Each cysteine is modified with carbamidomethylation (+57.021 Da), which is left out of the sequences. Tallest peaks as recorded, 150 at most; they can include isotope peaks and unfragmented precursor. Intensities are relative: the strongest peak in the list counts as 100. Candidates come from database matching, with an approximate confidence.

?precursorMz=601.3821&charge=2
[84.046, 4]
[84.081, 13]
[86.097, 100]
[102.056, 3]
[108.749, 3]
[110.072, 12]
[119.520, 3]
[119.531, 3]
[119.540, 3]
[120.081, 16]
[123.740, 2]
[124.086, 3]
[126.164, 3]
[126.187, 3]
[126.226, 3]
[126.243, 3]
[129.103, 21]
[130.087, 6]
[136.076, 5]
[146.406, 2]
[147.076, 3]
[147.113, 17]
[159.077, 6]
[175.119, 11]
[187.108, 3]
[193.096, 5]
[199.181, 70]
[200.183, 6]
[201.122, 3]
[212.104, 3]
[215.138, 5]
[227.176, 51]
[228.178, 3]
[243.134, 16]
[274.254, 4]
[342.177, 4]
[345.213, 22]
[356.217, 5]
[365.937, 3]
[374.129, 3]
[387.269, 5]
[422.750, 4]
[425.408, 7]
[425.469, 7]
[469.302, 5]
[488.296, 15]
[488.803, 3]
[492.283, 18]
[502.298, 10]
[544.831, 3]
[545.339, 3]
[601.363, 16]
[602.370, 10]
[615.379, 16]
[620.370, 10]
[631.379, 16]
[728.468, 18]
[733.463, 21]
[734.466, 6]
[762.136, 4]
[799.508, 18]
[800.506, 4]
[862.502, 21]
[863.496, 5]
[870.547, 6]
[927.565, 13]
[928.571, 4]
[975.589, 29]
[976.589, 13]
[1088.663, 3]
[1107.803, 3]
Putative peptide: ILLEIKFPTK (confident, 99%)
Monoisotopic mass: 1200.7482 Da
Error: +1.2 ppm
Explained intensity: 66%
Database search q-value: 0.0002
Neutral mass: 1200.750 Da
Stretches of unproven order: P8-T9
Ions assigned:
86.097	imm(L/I)
199.181	a2
227.176	b2
975.589	y8
345.213	y3
129.103	y1-H2O
862.502	y7
733.463	y6
492.283	y4
147.113	y1
243.134	internal LE
120.081	imm(F)
488.296	y8 2+
84.081	imm(K-NH3)
976.589	y8 isotope
620.370	y5
734.466	y6 isotope
130.087	y1-NH3
200.183	a2 isotope
215.138	internal LE-CO
356.217	internal LLE
469.302	b4
422.750	y7-H2O 2+
84.046	imm(E-H2O)
1088.663	y9
544.831	y9 2+
228.178	b2 isotope
102.056	imm(E)

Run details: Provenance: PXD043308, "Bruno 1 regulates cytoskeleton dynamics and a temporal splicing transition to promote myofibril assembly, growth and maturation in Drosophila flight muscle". In terms of species, the sample is from Drosophila melanogaster. The sample: material: flight muscle. Digest: trypsin. Instrument: Q Exactive HF (fragmentation by HCD).